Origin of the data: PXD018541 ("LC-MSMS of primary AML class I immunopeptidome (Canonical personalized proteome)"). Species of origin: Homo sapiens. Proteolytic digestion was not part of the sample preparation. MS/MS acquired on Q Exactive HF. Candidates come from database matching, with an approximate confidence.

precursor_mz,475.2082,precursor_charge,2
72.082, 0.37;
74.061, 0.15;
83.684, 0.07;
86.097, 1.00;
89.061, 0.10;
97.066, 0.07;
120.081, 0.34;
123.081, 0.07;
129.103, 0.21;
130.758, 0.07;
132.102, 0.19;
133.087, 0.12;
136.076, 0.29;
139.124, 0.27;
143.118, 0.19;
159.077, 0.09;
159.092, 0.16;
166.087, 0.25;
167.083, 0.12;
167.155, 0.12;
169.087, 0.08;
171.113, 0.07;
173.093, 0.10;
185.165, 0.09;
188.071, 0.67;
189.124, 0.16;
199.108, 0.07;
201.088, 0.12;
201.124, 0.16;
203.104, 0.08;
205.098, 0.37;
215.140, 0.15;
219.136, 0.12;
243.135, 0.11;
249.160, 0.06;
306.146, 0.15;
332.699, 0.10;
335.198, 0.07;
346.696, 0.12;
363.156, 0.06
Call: IESGPGCTW (prob. 0.90)
Molecular formula: C41H60N10O14S
Theoretical neutral mass: 948.4011 Da
Protein match: Integrin beta-2 (ITGB2, P05107)
Neutral mass: 948.402 Da
Stretches of unproven order: I1-E2, S3-C7
What each peak is:
m/z 86.097: L/I immonium
m/z 205.098: y1+
m/z 159.092: W immonium
m/z 306.146: y2+
m/z 215.140: a2+
m/z 74.061: T immonium
m/z 243.135: b2+